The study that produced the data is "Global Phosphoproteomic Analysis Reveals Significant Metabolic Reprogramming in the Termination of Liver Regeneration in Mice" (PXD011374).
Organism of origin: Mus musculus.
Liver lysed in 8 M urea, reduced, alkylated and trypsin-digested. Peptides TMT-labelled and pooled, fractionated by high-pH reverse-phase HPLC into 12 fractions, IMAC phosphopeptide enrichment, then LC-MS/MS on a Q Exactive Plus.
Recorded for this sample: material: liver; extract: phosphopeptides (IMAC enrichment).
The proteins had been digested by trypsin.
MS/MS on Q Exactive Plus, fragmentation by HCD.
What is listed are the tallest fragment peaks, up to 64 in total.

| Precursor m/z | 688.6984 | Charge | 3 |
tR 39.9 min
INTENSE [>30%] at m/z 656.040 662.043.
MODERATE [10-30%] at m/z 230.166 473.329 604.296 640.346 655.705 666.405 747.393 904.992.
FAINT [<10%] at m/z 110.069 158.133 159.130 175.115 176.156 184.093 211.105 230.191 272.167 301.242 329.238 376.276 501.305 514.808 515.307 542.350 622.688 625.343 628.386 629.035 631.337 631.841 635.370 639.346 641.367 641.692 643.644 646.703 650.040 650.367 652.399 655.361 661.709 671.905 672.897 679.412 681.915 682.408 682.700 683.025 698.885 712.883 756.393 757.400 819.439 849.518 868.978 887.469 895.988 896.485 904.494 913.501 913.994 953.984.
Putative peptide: [+229.1629]-VC[+57.0215]DQTSK[+229.1629]FS[+79.9663]PK[+229.1629]
How sure: near certain
Mods: a TMT 6/10/11-plex tag on the N-terminus, carbamidomethylation on C2, a TMT 6/10/11-plex tag on K7, phosphorylation on S9 and a TMT 6/10/11-plex tag on K11
Chemical formula: C79[13C]12H150N18[15N]3O28PS
Mass error: +0.1 ppm
Protein: Transcriptional regulator ATRX (Atrx, Q61687)
Location: 307-317
Observed mass: 2063.073 Da
Residues whose order the peaks leave open: C2-D3, Q4-K7
Annotated peaks:
a1	301.242
b1	329.238
y1	376.276
y2	473.329
y3-H3PO4	542.350
b3	604.296
b7^2	639.346
prec-H3PO4^3	656.040
y8-H3PO4^2	681.915
prec-H2O^3	682.700
prec-NH3^3	683.025
b8^2	712.883
b9-H3PO4^2	747.393
y10-H3PO4^2	819.439